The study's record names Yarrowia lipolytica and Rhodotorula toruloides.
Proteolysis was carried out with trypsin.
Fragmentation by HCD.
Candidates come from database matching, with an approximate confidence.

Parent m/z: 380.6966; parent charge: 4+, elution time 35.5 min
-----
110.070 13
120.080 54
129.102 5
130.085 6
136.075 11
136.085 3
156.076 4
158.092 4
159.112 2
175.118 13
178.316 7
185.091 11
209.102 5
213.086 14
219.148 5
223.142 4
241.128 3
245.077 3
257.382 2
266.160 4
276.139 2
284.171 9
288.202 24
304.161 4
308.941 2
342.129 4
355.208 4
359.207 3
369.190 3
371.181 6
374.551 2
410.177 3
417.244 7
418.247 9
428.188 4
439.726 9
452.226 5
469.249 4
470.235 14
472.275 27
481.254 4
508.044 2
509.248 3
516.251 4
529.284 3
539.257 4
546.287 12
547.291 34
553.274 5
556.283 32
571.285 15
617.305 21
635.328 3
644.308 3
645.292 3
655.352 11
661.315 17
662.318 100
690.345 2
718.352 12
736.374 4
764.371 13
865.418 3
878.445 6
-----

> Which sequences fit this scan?
1. TTRPDFFVSNAHK - very high, 99%

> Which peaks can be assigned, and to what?
284.171 [y2], 355.208 [y3], 469.249 [y4], 556.283 [y5], 655.352 [y6], 359.207 [b3], 571.285 [b5], 718.352 [b6], 865.418 [b7], 129.102 [y1-H2O], 130.085 [y1-NH3], 266.160 [y2-H2O], 452.226 [y4-NH3], 539.257 [y5-NH3], 185.091 [b2-H2O], 553.274 [b5-H2O], 369.190 [internal RPD], 410.177 [internal SNAH], 470.235 [internal TRPD], 110.070 [Imm-H], 120.080 [Imm-F]

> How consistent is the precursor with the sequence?
Calc. m/z 380.6968, error -0.4 ppm.

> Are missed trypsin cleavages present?
No missed cleavages.